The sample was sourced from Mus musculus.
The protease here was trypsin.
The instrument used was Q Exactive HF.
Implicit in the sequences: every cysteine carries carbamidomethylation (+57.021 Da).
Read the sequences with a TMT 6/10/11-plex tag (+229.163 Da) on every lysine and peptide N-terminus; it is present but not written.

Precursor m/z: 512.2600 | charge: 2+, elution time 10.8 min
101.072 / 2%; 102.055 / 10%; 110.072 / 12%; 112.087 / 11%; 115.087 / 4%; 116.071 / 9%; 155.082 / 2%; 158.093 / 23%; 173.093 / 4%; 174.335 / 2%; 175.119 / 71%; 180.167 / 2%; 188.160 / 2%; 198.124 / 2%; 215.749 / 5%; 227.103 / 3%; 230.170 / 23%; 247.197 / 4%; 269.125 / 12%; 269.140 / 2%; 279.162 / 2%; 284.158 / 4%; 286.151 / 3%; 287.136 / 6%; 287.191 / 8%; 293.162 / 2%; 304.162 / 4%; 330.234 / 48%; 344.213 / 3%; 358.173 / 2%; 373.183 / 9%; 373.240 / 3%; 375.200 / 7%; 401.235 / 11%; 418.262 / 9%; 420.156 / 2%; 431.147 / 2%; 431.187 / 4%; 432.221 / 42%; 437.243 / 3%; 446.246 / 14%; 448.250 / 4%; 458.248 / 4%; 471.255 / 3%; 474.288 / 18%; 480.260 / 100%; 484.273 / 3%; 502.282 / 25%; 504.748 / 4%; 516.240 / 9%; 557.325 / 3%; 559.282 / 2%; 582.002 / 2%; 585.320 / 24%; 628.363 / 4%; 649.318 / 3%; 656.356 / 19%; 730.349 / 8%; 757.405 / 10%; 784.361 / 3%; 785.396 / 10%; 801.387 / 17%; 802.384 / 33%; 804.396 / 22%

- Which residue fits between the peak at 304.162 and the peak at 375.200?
  Observed 71.038, residue mass 71.037, matched to alanine (A).

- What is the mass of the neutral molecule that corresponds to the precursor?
  Neutral mass: 1022.505 Da; formula: (m/z − 1.00728) × 2.

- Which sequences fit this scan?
    GNTM[Oxidation]AER, 99%

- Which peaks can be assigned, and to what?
  480.260 is precursor-CH4SO²⁺, 175.119 is y1, 502.282 is b3, 585.320 is b4-CH4SO, 158.093 is y1-NH3, 230.170 is tag ion, 656.356 is b5-CH4SO, 474.288 is a3, 112.087 is immonium R-NH3, 401.235 is b2, 785.396 is b6-CH4SO, 102.055 is immonium E, 287.191 is b1, 375.200 is y3, 287.136 is y2-NH3, 304.162 is y2, 373.240 is a2, 484.273 is b3-H2O, 649.318 is b4, 286.151 is y2-H2O, 559.282 is y5-CH4SO, 358.173 is y3-NH3

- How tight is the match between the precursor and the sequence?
  Since the calculated m/z is 512.2582, the error works out to +3.6 ppm.